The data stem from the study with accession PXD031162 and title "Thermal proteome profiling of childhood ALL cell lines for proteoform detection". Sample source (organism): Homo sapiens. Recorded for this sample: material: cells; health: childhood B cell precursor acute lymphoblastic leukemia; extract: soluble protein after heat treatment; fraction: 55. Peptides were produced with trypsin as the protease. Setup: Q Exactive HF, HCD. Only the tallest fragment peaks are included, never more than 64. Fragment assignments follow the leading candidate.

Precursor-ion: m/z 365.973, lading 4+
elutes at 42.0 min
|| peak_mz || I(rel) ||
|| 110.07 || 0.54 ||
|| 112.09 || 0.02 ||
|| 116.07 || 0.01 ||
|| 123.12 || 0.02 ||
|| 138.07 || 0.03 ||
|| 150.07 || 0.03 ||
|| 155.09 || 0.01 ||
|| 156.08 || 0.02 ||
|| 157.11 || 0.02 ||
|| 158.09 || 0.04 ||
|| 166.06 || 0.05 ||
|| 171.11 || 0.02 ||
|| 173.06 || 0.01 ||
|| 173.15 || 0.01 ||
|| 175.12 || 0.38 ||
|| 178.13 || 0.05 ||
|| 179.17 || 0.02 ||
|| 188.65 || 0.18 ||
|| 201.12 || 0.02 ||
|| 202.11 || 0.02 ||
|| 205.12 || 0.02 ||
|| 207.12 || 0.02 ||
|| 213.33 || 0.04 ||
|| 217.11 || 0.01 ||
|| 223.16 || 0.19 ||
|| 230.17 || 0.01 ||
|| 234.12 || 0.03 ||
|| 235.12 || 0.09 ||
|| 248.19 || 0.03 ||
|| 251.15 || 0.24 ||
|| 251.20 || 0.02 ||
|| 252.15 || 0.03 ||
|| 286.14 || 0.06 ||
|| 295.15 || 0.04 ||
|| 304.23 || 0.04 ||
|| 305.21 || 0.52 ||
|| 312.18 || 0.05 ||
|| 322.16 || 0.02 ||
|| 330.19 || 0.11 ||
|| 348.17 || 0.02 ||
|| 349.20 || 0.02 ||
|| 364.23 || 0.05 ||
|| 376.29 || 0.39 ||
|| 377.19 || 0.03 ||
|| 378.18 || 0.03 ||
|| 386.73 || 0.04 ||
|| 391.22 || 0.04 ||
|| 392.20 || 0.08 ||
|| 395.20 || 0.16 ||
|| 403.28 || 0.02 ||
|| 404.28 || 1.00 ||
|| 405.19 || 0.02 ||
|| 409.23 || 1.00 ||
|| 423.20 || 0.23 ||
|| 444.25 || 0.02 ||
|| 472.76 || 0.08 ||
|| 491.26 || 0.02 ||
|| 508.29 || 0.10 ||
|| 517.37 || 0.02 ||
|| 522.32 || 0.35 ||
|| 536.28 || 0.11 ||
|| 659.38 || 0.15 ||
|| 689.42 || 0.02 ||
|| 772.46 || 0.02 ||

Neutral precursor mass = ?
1459.863 Da = 4 × (m/z − 1.00728).

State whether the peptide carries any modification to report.
Yes, namely a TMTpro tag on the N-terminus.

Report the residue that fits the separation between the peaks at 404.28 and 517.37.
With a residue mass of 113.08, leucine or isoleucine (L/I) matches the gap of 113.09.

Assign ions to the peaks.
409.23 y_3; 404.28 b_1; 110.07 imm(H); 305.21 intact tag; 376.29 a_1; 175.12 y_1; 522.32 y_4; 251.15 LH internal; 423.20 GDLH internal; 223.16 LH-CO internal; 659.38 y_5; 330.19 y_5²⁺; 235.12 PH internal; 392.20 y_3-NH3; 472.76 y_8²⁺; 286.14 LGD internal; 312.18 y_2; 364.23 LHI internal; 386.73 y_6²⁺; 391.22 y_3-H2O; 295.15 y_2-NH3; 158.09 y_1-NH3; 112.09 imm(R-NH3); 171.11 LG internal; 517.37 b_2; 689.42 b_4; 207.12 PH-CO internal; 444.25 y_7²⁺; 205.12 y_3²⁺; 772.46 y_6; 157.11 y_1-H2O; 173.06 GD internal

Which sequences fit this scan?
* (tmtpro)-VLGDLHIPHR [very strong]

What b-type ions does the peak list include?
b1, b2 and b4.

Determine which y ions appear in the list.
y1, y2, y3, y4, y5, y6, y7 and y8.

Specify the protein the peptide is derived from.
Vacuolar protein sorting-associated protein 29 (VPS29, Q9UBQ0), residues 5 to 14.

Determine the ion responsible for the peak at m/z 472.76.
You are looking at y_8²⁺ at m/z 472.76, which corresponds to the last 8 residues (GDLHIPHR), charge 2+.